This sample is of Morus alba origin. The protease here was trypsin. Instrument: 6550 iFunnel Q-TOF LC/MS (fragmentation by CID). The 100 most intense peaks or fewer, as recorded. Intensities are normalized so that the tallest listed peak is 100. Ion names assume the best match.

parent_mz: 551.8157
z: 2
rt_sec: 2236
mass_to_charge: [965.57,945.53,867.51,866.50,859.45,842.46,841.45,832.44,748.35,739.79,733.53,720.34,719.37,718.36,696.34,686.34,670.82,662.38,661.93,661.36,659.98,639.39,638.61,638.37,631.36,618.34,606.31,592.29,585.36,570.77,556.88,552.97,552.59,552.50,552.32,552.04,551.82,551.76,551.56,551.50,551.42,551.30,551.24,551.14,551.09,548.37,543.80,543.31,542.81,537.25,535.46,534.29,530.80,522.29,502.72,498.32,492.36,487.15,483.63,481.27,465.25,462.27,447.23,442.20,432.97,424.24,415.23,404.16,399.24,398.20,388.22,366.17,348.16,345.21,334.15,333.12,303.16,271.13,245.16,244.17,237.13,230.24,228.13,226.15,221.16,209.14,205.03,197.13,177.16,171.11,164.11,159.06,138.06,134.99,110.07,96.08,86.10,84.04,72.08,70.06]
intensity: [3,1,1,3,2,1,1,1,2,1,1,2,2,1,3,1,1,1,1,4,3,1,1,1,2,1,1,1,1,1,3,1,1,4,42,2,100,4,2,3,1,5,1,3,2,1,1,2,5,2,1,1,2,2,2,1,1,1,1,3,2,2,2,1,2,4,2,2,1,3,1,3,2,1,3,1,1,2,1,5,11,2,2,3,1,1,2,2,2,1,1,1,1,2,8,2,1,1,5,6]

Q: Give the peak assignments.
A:
244.17	y2
345.21	y3
638.37	y6
866.50	y8
965.57	y9
237.13	b2
366.17	b3
465.25	b4
661.36	b6
859.45	b8
348.16	b3-H2O
447.23	b4-H2O
841.45	b8-H2O
209.14	a2
542.81	parent-H2O 2+
551.82	parent 2+
70.06	imm P
72.08	imm V
84.04	imm E-H2O
110.07	imm H
543.31	parent-H2O 2+ iso1
552.32	parent 2+ iso1
842.46	b8-H2O iso1

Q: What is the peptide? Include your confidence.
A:
* HVEVPVPTPK (99%)